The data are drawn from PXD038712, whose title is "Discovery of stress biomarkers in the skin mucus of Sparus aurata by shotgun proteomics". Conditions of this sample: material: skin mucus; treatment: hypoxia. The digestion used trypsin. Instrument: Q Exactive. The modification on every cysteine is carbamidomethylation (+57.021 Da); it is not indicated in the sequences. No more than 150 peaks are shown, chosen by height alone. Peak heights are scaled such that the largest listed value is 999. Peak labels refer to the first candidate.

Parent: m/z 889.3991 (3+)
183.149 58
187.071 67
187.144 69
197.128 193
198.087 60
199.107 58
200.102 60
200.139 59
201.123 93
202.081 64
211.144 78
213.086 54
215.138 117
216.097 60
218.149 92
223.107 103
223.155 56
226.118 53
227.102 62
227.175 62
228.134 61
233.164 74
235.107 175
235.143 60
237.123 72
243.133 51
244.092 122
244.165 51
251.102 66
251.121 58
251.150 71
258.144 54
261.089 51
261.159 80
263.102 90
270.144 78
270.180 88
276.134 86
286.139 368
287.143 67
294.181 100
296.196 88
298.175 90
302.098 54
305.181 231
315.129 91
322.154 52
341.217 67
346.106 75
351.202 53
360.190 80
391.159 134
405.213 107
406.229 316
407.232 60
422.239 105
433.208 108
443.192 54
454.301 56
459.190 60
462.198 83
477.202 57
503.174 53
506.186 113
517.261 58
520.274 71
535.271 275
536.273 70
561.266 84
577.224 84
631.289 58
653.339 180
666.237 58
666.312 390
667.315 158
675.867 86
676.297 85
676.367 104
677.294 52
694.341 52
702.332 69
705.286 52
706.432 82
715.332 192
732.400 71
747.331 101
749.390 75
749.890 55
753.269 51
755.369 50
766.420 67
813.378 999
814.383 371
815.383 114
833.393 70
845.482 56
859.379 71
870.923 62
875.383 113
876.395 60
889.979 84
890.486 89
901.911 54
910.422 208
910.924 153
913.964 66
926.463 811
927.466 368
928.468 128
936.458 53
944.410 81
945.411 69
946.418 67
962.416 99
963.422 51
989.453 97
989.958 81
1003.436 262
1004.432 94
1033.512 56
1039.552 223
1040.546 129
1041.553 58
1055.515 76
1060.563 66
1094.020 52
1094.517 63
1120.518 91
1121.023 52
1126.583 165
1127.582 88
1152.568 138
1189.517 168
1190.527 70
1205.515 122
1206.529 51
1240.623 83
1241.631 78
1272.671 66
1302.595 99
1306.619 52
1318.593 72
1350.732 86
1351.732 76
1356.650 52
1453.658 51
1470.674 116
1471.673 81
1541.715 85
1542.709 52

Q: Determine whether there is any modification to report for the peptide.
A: No, none.

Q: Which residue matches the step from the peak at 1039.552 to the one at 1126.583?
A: Taking the difference yields 87.031, in agreement with serine (S), residue mass 87.032.

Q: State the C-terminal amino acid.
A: K (lysine).

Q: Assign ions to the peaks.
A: 187.071 = int. DA, 198.087 = int. QS-H2O, 200.102 = int. AQ, 200.139 = y(2)-H2O+, 201.123 = y(2)-NH3+, 202.081 = int. NS, 216.097 = int. QS, 218.149 = y(2)+, 223.107 = int. SY-CO, 227.175 = int. LL, 233.164 = int. LF-CO, 235.107 = int. YA, 244.092 = int. QD, 251.102 = int. SY, 258.144 = a(3)+, 261.089 = int. ME, 261.159 = int. LF, 263.102 = int. DF, 276.134 = int. FQ, 286.139 = b(3)+, 287.143 = b(3)+ isotope, 302.098 = int. ADD, 305.181 = y(3)+, 315.129 = int. QDA, 391.159 = int. DFQ, 405.213 = a(4)+, 406.229 = y(4)+, 407.232 = y(4)+ isotope, 433.208 = b(4)+, 462.198 = int. FQDA, 506.186 = int. DFQD, 517.261 = y(5)-H2O+, 520.274 = y(9)++, 535.271 = y(5)+, 536.273 = y(5)+ isotope, 561.266 = b(5)+, 666.312 = y(6)+, 667.315 = y(6)+ isotope, 676.297 = b(6)+, 677.294 = b(6)+ isotope, 747.331 = b(7)+, 813.378 = y(7)+, 814.383 = y(7)+ isotope, 815.383 = y(7)+ 2nd isotope, 875.383 = b(8)+, 926.463 = y(8)+, 927.466 = y(8)+ isotope, 928.468 = y(8)+ 2nd isotope, 944.410 = b(9)-H2O+, 945.411 = b(9)-H2O+ isotope, 946.418 = b(9)-H2O+ 2nd isotope, 962.416 = b(9)+, 963.422 = b(9)+ isotope, 1039.552 = y(9)+, 1040.546 = y(9)+ isotope, 1041.553 = y(9)+ 2nd isotope, 1126.583 = y(10)+, 1127.582 = y(10)+ isotope, 1240.623 = y(11)+, 1241.631 = y(11)+ isotope, 1453.658 = y(13)-NH3+, 1470.674 = y(13)+, 1471.673 = y(13)+ isotope, 1541.715 = y(14)+, 1542.709 = y(14)+ isotope

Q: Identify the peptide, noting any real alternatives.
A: AVDFQDAQSYADDNSLLFMETSAK
Certainty: 0.99

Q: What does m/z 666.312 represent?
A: The peak at m/z 666.312 is the ion y(6)+, which here means the last 6 residues (METSAK), charge 1+.